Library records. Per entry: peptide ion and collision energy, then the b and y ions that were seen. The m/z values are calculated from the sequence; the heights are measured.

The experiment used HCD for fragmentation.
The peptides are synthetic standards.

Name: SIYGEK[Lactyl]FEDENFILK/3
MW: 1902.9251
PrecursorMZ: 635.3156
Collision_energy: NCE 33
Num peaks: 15
147.1128 84 y1
187.1441 11 y3++
201.1234 80 b2
260.1969 100 y2
364.1867 14 b3
373.2809 32 y3
421.2082 8 b4
520.3494 23 y4
550.2507 59 b5
634.3923 31 y5
763.4349 32 y6
878.4618 81 y7
1007.5044 88 y8
1026.4779 13 b8
1154.5729 67 y9

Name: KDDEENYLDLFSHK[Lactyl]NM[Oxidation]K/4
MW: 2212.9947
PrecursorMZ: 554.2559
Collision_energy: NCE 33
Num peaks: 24
147.1128 25 y1
244.1292 10 b2
294.1482 9 y2
327.1604 6 y7+++
359.1561 18 b3
373.1867 12 y5++
408.1911 16 y3
416.7027 20 y6++
447.6774 6 b7++
488.1987 24 b4
490.2369 29 y7++
536.2388 8 b13+++
546.7789 29 y8++
604.2924 100 y9++
608.3073 20 y4
617.2413 32 b5
660.8345 38 y10++
731.2842 63 b6
742.3661 8 y11++
745.3661 18 y5
832.3982 38 y6
894.3476 29 b7
979.4666 20 y7
1092.5507 4 y8

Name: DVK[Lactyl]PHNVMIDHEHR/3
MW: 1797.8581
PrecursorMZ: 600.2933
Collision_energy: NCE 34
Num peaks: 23
175.1190 65 y1
215.1026 24 b2
289.6433 24 y4++
312.1779 44 y2
347.1568 4 y5++
382.1903 6 b6++
415.2187 33 b3
441.2205 26 y3
469.2191 6 y7++
575.7747 13 y9++
578.2794 75 y4
644.3042 69 y10++
692.8306 85 y11++
693.3063 100 y5
763.3734 8 b6
792.8886 19 y12++
806.3904 38 y6
862.4418 11 b7
937.4308 41 y7
993.4822 7 b8
1036.4993 29 y8
1150.5422 64 y9
1287.6011 10 y10

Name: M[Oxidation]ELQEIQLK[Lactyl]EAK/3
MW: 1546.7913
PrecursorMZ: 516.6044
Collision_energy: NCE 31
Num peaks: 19
147.1128 42 y1
218.1499 34 y2
277.0853 23 b2
330.7000 9 y5++
347.1925 17 y3
390.1693 47 b3
451.2713 1 y7++
515.7926 18 y8++
518.2279 39 b4
547.3086 71 y4
601.3103 1 b9++
647.2705 89 b5
660.3926 100 y5
760.3546 7 b6
788.4512 53 y6
901.5353 7 y7
1001.4972 2 b8
1030.5779 2 y8
1158.6365 1 y9

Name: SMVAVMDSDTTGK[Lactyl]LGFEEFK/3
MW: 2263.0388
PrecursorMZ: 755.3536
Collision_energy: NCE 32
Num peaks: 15
147.1128 55 y1
219.0798 73 b2
294.1812 27 y2
318.1482 17 b3
389.1853 47 b4
488.2537 26 b5
552.2664 9 y4
699.3348 27 y5
756.3563 100 y6
783.3629 10 b15++
821.3532 8 b8
869.4404 35 y7
1069.5564 5 y8
1126.5779 26 y9
1395.6130 15 b13

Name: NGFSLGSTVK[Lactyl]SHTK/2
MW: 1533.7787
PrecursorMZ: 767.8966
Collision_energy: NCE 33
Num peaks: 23
147.1128 13 y1
172.0717 27 b2
248.1605 5 y2
319.1401 43 b3
385.2194 13 y3
406.1721 11 b4
436.7455 1 y7++
472.2514 21 y4
508.7722 3 y9++
519.2562 2 b5
565.3142 6 y10++
576.2776 2 b6
608.8303 5 y11++
672.3675 22 y5
682.3644 5 y12++
710.8752 2 y13++
771.4359 11 y6
872.4836 14 y7
959.5156 27 y8
1016.5371 100 y9
1129.6212 31 y10
1216.6532 52 y11
1363.7216 2 y12

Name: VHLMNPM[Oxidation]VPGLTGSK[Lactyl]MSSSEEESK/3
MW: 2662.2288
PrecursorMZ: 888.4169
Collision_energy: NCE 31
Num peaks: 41
147.1128 27 y1
234.1448 21 y2
237.1346 23 b2
346.6811 37 b6++
350.2187 22 b3
363.1874 11 y3
420.1988 10 b7++
469.7330 10 b8++
481.2592 9 b4
492.2300 13 y4
595.3021 53 b5
603.3121 1 b11++
621.2726 4 y5
650.7823 9 y11++
679.2930 1 y12++
692.3549 2 b6
708.3046 23 y6
725.8627 5 b14++
729.8168 2 y13++
786.3589 2 y14++
795.3367 20 y7
839.3903 39 b7
863.3960 39 y16++
882.3687 100 y8
891.4410 1 b16++
938.4587 72 b8
1013.4092 84 y9
1035.5115 1 b9
1092.5328 3 b10
1205.6169 12 b11
1213.5253 6 y10
1259.0690 3 b23++
1282.5875 2 y23++
1300.5573 16 y11
1306.6647 6 b12
1357.5787 33 y12
1363.6860 1 b13
1458.6265 19 y13
1571.7104 1 y14
1725.7848 10 y16
1824.8531 1 y17

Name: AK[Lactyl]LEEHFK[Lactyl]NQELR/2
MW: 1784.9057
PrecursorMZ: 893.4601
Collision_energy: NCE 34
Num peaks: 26
175.1190 60 y1
272.1605 100 b2
288.2030 38 y2
385.2445 26 b3
417.2456 8 y3
514.2871 11 b4
545.3042 12 y4
572.2989 35 y8++
636.8202 9 y9++
643.3297 7 b5
659.3471 33 y5
701.3415 6 y10++
757.8835 31 y11++
780.3887 19 b6
857.9416 12 y12++
859.4632 54 y6
927.4570 12 b7
1006.5316 91 y7
1127.5731 14 b8
1143.5906 83 y8
1241.6161 8 b9
1272.6332 53 y9
1369.6747 4 b10
1401.6757 52 y10
1498.7173 9 b11
1514.7598 48 y11

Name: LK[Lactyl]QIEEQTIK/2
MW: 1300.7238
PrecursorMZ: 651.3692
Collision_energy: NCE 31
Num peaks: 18
147.1128 20 y1
260.1969 9 y2
314.2074 100 b2
342.7000 1 b5++
361.2445 9 y3
442.2660 17 b3
471.2505 1 b7++
489.3031 9 y4
555.3501 3 b4
594.8271 11 y9++
618.3457 7 y5
684.3926 1 b5
747.3883 22 y6
813.4352 1 b6
860.4724 23 y7
988.5309 38 y8
1042.5415 1 b8
1188.6471 2 y9

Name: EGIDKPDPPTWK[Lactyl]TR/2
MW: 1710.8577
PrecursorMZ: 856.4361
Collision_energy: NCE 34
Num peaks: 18
175.1190 9 y1
187.0713 5 b2
276.1666 2 y2
300.1554 2 b3
415.1823 5 b4
476.2827 2 y3
479.2613 5 y7++
543.2773 2 b5
640.3301 1 b6
649.3486 2 y10++
755.3570 7 b7
763.4041 1 y12++
763.4097 1 y5
860.4625 4 y6
957.5153 100 y7
1072.5422 2 y8
1169.5950 17 y9
1297.6899 1 y10